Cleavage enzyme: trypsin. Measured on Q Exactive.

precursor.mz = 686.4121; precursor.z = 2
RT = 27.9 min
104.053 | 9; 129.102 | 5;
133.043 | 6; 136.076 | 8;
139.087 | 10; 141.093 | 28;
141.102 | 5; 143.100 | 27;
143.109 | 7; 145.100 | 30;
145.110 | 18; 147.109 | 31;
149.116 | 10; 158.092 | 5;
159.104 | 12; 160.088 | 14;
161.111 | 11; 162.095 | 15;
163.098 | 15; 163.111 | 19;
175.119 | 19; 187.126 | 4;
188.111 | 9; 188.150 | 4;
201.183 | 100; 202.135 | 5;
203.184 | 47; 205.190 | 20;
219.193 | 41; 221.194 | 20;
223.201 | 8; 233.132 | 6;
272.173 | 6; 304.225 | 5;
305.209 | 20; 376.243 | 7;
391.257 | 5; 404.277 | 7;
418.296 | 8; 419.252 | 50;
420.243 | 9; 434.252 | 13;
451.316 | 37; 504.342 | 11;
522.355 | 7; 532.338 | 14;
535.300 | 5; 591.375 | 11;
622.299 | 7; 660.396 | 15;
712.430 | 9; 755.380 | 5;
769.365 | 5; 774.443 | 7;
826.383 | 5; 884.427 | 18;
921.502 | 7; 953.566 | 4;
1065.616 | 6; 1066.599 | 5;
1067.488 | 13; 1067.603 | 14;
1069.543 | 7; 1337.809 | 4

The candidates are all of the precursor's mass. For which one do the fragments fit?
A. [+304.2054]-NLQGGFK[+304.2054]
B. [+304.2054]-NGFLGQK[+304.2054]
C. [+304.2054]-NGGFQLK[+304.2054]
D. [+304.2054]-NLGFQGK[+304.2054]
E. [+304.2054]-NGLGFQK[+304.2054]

Candidate A, [+304.2054]-NLQGGFK[+304.2054]. b and y ions that find a matching peak: 8 for A, 4 for B, 4 for C, 5 for D and 4 for E.

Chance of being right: 90%
Fragment assignments: tag ion 305.209, a1 391.257, b1 419.252, y1 451.316, a2 504.342, b2 532.338, b3 660.396, y4 712.430, b5 774.443, b6 921.502, y6 953.566